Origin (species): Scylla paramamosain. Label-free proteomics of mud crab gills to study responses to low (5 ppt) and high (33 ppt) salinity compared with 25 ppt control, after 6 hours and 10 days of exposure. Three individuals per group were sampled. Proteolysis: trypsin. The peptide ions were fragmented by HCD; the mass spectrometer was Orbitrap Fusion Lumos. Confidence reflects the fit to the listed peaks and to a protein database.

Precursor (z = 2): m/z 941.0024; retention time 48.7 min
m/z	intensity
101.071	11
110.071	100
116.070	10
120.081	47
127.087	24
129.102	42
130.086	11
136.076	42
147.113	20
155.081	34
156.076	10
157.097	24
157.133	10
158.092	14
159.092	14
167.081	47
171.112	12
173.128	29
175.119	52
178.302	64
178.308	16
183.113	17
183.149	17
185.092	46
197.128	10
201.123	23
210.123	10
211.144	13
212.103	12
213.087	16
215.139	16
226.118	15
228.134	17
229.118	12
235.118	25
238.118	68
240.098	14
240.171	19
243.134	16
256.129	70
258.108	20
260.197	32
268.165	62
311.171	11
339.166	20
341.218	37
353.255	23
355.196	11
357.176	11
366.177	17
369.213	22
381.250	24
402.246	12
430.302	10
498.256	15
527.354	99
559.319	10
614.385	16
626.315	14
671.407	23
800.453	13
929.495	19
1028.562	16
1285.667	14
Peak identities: a2 (101.07) | y1-H2O (129.10) | y1-NH3 (130.09) | y1 (147.11) | b3-H2O (210.12) | b3 (228.13) | y2 (260.20) | y4 (430.30) | y5 (527.35) | y6 (614.39) | y7 (671.41) | y8 (800.45) | y9 (929.50) | y10 (1028.56) | y12 (1285.67)
Sequences that fit:
  GAVPSAIEQVEEGSPGLLK [99%]
PTMs: none | Chemical formula: C82H137N21O29 | Calculated mass: 1879.9891 Da | Error: +0.6 ppm | Bond coverage: 11 of 18 | From protein: Glutaredoxin-2, mitochondrial (O3P69_019429, A0AAW0SX22) | Protein positions: 351-369 | Species: Scylla paramamosain | Precursor neutral mass: 1879.990 Da | Order taken from the database: G1-V3, P4-I7, E8-Q9, G16-L17